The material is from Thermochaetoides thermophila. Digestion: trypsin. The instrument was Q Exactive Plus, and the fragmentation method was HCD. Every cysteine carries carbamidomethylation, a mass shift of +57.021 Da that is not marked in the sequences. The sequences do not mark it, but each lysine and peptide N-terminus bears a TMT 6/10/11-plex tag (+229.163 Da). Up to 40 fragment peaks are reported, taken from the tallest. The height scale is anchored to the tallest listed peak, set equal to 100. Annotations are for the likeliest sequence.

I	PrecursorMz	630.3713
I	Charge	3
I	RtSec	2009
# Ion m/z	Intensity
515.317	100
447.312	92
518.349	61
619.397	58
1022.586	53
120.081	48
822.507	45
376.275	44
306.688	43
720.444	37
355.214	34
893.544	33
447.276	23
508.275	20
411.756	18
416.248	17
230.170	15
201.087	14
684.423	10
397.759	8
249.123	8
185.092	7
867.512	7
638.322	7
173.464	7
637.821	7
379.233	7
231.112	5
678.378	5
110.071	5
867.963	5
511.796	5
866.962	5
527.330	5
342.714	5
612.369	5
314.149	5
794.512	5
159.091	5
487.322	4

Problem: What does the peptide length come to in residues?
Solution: 13 amino acid residues.

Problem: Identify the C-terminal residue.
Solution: Lysine, written K.

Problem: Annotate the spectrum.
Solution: 376.275: y1; 447.312: y2; 518.349: y3; 619.397: y4; 720.444: y5; 867.512: y6; 416.248: b1; 515.317: b2; 612.369: b3; 822.507: b5; 893.544: b6; 1022.586: b7; 487.322: a2; 794.512: a5; 201.087: internal AE; 231.112: internal FT-H2O; 249.123: internal FT; 379.233: internal PPLA; 508.275: internal PPLAE; 120.081: immonium F; 159.091: immonium W; 230.170: intact tag

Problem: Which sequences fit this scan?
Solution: WVPPLAEFTTAAK (confidence 99%)

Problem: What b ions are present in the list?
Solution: b1, b2, b3, b5, b6 and b7.

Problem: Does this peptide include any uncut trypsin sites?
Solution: No site was missed.

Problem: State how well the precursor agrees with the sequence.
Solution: Against the calculated m/z of 630.3694, the error is +3.0 ppm.